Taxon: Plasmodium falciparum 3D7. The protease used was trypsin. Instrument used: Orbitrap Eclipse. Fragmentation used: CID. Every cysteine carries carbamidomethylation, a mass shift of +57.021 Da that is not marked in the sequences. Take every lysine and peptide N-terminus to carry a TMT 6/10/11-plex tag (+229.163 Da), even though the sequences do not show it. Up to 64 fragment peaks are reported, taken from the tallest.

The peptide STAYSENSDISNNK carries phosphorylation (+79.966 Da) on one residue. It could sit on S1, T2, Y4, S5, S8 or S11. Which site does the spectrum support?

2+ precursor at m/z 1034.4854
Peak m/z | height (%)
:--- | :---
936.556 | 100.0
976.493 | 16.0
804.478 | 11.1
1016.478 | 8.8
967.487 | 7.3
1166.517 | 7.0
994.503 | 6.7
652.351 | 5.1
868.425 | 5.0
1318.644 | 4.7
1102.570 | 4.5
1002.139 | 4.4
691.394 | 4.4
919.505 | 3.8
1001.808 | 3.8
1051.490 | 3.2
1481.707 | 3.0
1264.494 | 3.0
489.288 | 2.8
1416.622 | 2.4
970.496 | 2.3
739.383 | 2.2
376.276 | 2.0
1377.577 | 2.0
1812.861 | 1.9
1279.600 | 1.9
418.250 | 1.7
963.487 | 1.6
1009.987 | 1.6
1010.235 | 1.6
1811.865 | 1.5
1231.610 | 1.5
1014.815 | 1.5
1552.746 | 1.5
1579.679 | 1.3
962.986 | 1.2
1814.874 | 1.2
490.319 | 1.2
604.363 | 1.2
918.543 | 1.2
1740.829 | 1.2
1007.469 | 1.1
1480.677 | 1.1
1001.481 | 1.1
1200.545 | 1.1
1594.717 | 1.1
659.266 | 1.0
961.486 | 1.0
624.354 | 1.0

b5 at 739.383, b6 at 868.425 and y8 at 1200.545 can be explained by S8 but not by S5. The modification must be on S8, not on S11, to fit y4 at 691.394, y5 at 804.478 and y6 at 919.505. The modification must be on S8, not on Y4, to fit b4 at 652.351, b6 at 868.425 and y10 at 1416.622. Assigned site S8: STAYSENS[Phospho]DISNNK.

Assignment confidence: 0.99
Matched peaks: 804.478 y5; 1166.517 b9-H3PO4; 652.351 b4; 868.425 b6; 1318.644 y10-H3PO4; 1102.570 y8-H3PO4; 691.394 y4; 919.505 y6; 1051.490 b8-H3PO4; 1481.707 y11-H3PO4; 1264.494 b9; 489.288 b3; 1416.622 y10; 739.383 b5; 376.276 y1; 1377.577 b10; 1279.600 b10-H3PO4; 418.250 b2; 1231.610 y9-H3PO4; 1552.746 y12-H3PO4; 1579.679 y11; 490.319 y2; 604.363 y3; 1480.677 b12-H3PO4; 1200.545 y8; 1594.717 b13-H3PO4; 624.354 a4